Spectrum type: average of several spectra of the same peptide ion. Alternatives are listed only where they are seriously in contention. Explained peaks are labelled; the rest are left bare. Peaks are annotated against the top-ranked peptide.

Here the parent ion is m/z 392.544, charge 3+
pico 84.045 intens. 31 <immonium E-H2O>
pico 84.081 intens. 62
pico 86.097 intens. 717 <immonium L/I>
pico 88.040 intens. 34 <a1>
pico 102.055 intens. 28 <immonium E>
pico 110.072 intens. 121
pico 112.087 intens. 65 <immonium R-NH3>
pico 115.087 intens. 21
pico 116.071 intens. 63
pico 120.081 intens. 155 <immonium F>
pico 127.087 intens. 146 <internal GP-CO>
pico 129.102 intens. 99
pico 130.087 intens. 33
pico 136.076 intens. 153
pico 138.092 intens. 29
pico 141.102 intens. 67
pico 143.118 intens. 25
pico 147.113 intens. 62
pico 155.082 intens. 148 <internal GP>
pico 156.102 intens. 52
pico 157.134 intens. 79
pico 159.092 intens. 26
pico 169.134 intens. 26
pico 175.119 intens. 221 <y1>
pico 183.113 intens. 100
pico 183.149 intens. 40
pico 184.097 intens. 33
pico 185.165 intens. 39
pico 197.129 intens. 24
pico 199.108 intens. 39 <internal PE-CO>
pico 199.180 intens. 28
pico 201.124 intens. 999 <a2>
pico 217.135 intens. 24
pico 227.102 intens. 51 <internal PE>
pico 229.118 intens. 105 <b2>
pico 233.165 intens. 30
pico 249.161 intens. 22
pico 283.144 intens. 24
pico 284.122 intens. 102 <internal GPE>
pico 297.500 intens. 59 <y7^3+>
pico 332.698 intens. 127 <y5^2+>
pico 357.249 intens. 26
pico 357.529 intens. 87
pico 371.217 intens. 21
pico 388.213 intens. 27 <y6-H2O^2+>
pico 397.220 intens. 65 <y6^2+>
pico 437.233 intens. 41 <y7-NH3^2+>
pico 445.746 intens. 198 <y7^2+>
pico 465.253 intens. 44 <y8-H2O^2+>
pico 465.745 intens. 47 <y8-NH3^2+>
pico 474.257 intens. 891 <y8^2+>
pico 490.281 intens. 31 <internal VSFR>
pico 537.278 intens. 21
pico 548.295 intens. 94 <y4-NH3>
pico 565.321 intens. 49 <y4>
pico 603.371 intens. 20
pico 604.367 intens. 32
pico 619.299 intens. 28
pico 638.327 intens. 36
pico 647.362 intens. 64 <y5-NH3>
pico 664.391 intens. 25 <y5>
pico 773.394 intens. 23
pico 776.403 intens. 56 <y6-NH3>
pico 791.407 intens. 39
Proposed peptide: DLGPEVSFRR
Certainty: firm
PTMs: none
Elemental formula: C51H82N16O16
Calculated mass: 1174.6095 Da
Bonds covered: 6 of 9
Source protein: Probable anaerobic dimethyl sulfoxide reductase chain YnfG (ynfG, P0AAJ1)
Residues: 29-38
Residues whose order the peaks leave open: D1-L2, S7-R9

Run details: The biological material was derived from Escherichia coli. The method of fragmentation was HCD.